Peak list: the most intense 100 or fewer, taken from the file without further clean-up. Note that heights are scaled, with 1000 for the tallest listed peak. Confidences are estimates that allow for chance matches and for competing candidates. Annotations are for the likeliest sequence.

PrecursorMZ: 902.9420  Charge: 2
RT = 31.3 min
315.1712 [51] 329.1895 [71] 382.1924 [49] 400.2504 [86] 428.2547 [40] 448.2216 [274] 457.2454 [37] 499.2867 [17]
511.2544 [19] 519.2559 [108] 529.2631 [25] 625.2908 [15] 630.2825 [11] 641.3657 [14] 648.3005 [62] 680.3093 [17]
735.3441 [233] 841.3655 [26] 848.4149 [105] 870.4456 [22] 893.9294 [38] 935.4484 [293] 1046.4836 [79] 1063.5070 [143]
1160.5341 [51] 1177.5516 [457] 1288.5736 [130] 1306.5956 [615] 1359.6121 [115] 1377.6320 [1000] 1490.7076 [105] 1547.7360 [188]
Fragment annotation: 448.2216: y3+, 519.2559: y4+, 648.3005: y5+, 735.3441: y6+, 848.4149: y7+, 935.4484: y8+, 1063.5070: y9+, 1177.5516: y10+, 1306.5956: y11+, 1377.6320: y12+, 1490.7076: y13+, 1547.7360: y14+, 315.1712: b4+, 428.2547: b5+, 499.2867: b6+, 870.4456: b9+, 630.2825: y5-H2O+, 1046.4836: y9-NH3+, 1160.5341: y10-NH3+, 1288.5736: y11-H2O+, 1359.6121: y12-H2O+, 680.3093: y12-H2O++, 893.9294: precursor-H2O++
Peptide: VSAGLAENQSLSEAWS[+27.9949]K, probability 0.90
Elemental formula: C77H121N21O29
Calculated monoisotopic mass: 1803.8639 Da
Precursor error: +3.1 ppm
Matched intensity: 92%
Bond coverage: 12 of 16
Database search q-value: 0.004
Protein match: Photosystem II CP47 reaction center protein (psbB, A0A8F5Z876)
Location: 288-304
Organism: Arabidopsis thaliana
Neutral mass: 1803.869 Da
Order taken from the database: V1-A3, W15-K17

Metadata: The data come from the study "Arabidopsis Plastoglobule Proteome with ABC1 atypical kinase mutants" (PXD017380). The sample was sourced from Arabidopsis thaliana. Sample conditions: strain: Col-0; time: 2.5 weeks growth; medium: soil, 16 hour photoperiod. The peptides result from digestion with trypsin. Instrument for these spectra: Q Exactive.